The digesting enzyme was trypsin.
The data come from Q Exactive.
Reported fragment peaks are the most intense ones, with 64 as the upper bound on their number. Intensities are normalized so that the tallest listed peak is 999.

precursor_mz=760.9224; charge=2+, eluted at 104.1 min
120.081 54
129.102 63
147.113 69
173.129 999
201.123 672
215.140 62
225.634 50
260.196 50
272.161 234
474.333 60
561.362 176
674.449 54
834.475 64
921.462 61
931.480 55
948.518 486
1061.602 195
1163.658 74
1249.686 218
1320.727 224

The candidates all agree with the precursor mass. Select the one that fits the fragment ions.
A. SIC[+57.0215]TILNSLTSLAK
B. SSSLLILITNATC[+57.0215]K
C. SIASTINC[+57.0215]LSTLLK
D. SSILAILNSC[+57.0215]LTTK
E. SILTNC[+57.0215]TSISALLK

C
Matches among the b and y ions: 3 for A, 1 for B, 12 for C, 1 for D and 4 for E.

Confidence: confident
Explained peaks:
  147.11 y1+ +K
  260.20 y2+ +L
  474.33 y4+ +TL
  561.36 y5+ +S
  674.45 y6+ +L
  834.48 y7+ +C[+57.0215]
  948.52 y8+ +N
  1061.60 y9+ +I
  1249.69 y11+ +ST
  1320.73 y12+ +A
  201.12 b2+ +SI
  272.16 b3+ +A
  129.10 y1-H2O+
  931.48 y8-NH3+
  173.13 a2+
  215.14 int TI